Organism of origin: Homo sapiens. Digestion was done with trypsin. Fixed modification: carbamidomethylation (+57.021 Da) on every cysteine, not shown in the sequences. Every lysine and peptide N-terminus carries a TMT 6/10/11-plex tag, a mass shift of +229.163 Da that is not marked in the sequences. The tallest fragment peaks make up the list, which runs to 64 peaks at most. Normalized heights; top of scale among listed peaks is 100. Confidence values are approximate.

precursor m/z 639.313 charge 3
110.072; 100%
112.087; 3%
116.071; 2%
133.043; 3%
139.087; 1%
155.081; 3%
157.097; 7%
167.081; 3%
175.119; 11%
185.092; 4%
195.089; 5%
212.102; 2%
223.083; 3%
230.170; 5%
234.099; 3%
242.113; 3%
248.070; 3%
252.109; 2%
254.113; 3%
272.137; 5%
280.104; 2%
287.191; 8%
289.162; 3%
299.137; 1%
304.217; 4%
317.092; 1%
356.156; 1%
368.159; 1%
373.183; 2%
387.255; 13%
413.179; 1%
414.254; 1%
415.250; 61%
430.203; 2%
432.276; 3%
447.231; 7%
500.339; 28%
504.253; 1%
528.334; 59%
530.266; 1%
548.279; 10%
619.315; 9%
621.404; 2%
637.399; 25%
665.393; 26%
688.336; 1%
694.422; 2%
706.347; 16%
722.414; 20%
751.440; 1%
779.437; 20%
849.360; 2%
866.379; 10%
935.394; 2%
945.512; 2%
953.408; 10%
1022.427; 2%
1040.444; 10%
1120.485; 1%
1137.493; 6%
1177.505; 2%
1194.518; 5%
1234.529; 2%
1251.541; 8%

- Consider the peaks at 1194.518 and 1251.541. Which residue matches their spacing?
  The gap amounts to 57.023; the matching residue is glycine (G) at residue mass 57.021.

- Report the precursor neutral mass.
  Multiplying (m/z − 1.00728) by 3 gives a neutral mass of 1914.917 Da.

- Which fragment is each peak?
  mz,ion
175.119,y(1) +R
289.162,y(2) +N
447.231,y(4) +GT
548.279,y(5) +T
619.315,y(6) +A
706.347,y(7) +S
866.379,y(8) +C
953.408,y(9) +S
1040.444,y(10) +S
1137.493,y(11) +P
1194.518,y(12) +G
1251.541,y(13) +G
287.191,b(1) +G
415.250,b(2) +Q
528.334,b(3) +L
665.393,b(4) +H
722.414,b(5) +G
779.437,b(6) +G
272.137,y(2)-17
373.183,y(3)-17
430.203,y(4)-17
530.266,y(5)-18
688.336,y(7)-18
849.360,y(8)-17
935.394,y(9)-18
1022.427,y(10)-18
945.512,b(8)-18
387.255,a(2)
500.339,a(3)
637.399,a(4)
694.422,a(5)
751.440,a(6)
155.081,internal GP
157.097,internal PS-28
167.081,internal PS-18
185.092,internal PS
195.089,internal HG
212.102,internal GGP
242.113,internal GPS
248.070,internal SC
252.109,internal HGG
299.137,internal GGPS
110.072,imm. H
112.087,imm. R-17
133.043,imm. C(cam)
230.170,intact tag

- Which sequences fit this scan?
  GQLHGGPSSCSATGTNR - 0.99

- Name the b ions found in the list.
  b1, b2, b3, b4, b5 and b6.

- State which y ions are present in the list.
  y1, y2, y4, y5, y6, y7, y8, y9, y10, y11, y12 and y13.

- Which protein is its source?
  Protease 1 (P15636, Achromobacter lyticus), residues 412 to 428.

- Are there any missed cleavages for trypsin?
  No, none.